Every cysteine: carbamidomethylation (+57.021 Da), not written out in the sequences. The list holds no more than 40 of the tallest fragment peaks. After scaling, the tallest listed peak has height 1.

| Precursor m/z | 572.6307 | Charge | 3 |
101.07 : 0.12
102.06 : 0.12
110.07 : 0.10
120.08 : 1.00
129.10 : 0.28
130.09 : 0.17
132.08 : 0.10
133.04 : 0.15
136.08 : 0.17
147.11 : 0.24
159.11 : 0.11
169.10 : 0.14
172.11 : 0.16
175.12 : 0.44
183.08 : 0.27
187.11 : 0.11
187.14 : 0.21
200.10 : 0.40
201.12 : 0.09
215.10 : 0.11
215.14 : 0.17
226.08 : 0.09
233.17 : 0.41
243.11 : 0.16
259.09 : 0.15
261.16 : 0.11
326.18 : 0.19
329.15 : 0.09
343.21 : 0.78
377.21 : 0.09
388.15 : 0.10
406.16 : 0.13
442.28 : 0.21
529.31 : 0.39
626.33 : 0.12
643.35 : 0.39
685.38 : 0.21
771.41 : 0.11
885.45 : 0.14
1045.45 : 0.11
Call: AQEEFLLNQNSVPAR (prob. 99%)
Elemental formula: C74H118N22O25
Calculated mass: 1714.8638 Da
Matched intensity: 75%
Bond coverage: 9 of 14
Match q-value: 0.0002
Protein match: C3/C5 convertase (LOC106569366, A0ABM3CUK0)
Species: Salmo salar
Precursor neutral mass: 1714.870 Da
Order taken from the database: A1-Q2, E4-L7, P13-A14
Fragment annotation: 101.07 [imm. Q], 102.06 [imm. E], 120.08 [imm. F], 159.11 [internal SV-CO], 169.10 [internal PA], 172.11 [y3^2], 175.12 [y1], 183.08 [b2-NH3], 187.11 [internal SV], 200.10 [b2], 233.17 [internal FL-CO], 243.11 [internal NQ], 259.09 [internal EE], 261.16 [internal FL], 326.18 [y3-NH3], 329.15 [b3], 343.21 [y3], 377.21 [y7-H2O^2], 388.15 [internal EEF-H2O], 406.16 [internal EEF], 442.28 [y4], 529.31 [y5], 626.33 [y6-NH3], 643.35 [y6], 771.41 [y7], 885.45 [y8]

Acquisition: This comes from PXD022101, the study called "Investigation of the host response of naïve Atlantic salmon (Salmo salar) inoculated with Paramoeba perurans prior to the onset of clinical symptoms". Sample from Salmo salar. Conditions of this sample: material: blood serum. The digestion used trypsin. Spectra from Q Exactive, fragmentation method HCD.